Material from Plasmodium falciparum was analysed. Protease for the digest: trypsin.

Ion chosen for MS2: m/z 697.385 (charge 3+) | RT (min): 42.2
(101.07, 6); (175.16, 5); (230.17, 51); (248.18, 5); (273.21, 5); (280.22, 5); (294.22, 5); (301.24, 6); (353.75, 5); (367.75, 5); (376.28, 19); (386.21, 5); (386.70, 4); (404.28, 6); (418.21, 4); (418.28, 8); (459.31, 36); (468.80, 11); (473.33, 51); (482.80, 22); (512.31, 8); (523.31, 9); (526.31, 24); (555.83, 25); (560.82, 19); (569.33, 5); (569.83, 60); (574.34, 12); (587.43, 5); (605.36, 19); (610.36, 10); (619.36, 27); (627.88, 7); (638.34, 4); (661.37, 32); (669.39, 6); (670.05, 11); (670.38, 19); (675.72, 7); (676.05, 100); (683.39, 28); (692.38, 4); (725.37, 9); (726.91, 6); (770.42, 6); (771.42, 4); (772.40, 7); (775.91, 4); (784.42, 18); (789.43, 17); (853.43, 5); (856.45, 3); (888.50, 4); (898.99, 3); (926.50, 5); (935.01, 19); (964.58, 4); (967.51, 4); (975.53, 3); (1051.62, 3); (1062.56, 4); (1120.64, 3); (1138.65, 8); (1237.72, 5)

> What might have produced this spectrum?
[TMT6plex]-K[TMT6plex]FTESSVQSDM[Oxidation]K[TMT6plex]
Reliability: 99%
Next best: none in contention

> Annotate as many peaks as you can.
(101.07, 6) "immonium Q"; (175.16, 5) "unknown"; (230.17, 51) "whole tag"; (248.18, 5) "unknown"; (273.21, 5) "unknown"; (280.22, 5) "unknown"; (294.22, 5) "b1++"; (301.24, 6) "unknown"; (353.75, 5) "unknown"; (367.75, 5) "b2++"; (376.28, 19) "y1"; (386.21, 5) "unknown"; (386.70, 4) "unknown"; (404.28, 6) "unknown"; (418.21, 4) "y5-H2O++"; (418.28, 8) "b3++"; (459.31, 36) "y2-CH4SO"; (468.80, 11) "unknown"; (473.33, 51) "unknown"; (482.80, 22) "b4++"; (512.31, 8) "unknown"; (523.31, 9) "y2"; (526.31, 24) "b5++"; (555.83, 25) "unknown"; (560.82, 19) "b6-H2O++"; (569.33, 5) "unknown"; (569.83, 60) "b6++"; (574.34, 12) "y3-CH4SO"; (587.43, 5) "b1"; (605.36, 19) "unknown"; (610.36, 10) "b7-H2O++"; (619.36, 27) "b7++"; (627.88, 7) "unknown"; (638.34, 4) "y3"; (661.37, 32) "y4-CH4SO"; (669.39, 6) "unknown"; (670.05, 11) "unknown"; (670.38, 19) "unknown"; (675.72, 7) "unknown"; (676.05, 100) "parent-CH4SO+++"; (683.39, 28) "b8++"; (692.38, 4) "unknown"; (725.37, 9) "y4"; (726.91, 6) "b9++"; (770.42, 6) "unknown"; (771.42, 4) "unknown"; (772.40, 7) "unknown"; (775.91, 4) "b10-NH3++"; (784.42, 18) "b10++"; (789.43, 17) "y5-CH4SO"; (853.43, 5) "y5"; (856.45, 3) "unknown"; (888.50, 4) "y6-CH4SO"; (898.99, 3) "unknown"; (926.50, 5) "unknown"; (935.01, 19) "unknown"; (964.58, 4) "b4"; (967.51, 4) "unknown"; (975.53, 3) "y7-CH4SO"; (1051.62, 3) "b5"; (1062.56, 4) "y8-CH4SO"; (1120.64, 3) "b6-H2O"; (1138.65, 8) "b6"; (1237.72, 5) "b7"

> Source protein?
Heat shock 70 kDa protein (P11144), residues 88 to 99.

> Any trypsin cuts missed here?
n = 1; after K1.

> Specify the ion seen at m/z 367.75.
The peak at m/z 367.75 comes from b2++, that is, the first 2 residues (KF), charge 2+.

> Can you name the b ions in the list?
b1, b2, b3, b4, b5, b6, b7, b8, b9 and b10.